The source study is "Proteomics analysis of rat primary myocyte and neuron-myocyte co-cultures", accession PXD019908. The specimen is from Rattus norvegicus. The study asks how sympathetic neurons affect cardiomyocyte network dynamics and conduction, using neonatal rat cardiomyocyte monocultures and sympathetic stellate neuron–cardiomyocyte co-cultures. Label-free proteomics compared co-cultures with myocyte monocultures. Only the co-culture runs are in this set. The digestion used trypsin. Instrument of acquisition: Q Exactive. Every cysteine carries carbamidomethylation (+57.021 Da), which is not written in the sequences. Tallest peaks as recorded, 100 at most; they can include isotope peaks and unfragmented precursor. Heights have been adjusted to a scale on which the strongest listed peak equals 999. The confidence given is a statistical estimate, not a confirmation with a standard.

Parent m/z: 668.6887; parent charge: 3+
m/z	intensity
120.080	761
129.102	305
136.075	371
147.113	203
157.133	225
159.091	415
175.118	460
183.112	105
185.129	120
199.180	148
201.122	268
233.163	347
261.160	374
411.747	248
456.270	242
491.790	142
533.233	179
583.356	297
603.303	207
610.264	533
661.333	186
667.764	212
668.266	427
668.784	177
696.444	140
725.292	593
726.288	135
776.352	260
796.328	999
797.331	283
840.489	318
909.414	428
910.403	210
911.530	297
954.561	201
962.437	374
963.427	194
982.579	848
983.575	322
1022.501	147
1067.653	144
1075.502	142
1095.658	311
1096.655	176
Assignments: 796.328 y7, 982.579 b10, 725.292 y6, 610.264 y5, 175.118 y1, 909.414 y8, 983.575 b10 M+1, 840.489 b8, 1095.658 b11, 911.530 b9, 583.356 b5, 797.331 y7 M+1, 201.122 internal IS, 411.747 b8-H2O++, 456.270 b9++, 157.133 internal AI-CO, 1096.655 b11 M+1, 1022.501 y9, 491.790 b10++, 696.444 b6, 185.129 internal AI, 183.112 internal IS-H2O
Candidates:
1. RLEAIISGAALLADSSCTR	99%
Modified residues: only the fixed ones
Bond coverage: 10 of 18
Source protein: Catenin alpha 3 (Ctnna3, A0A0G2JX81)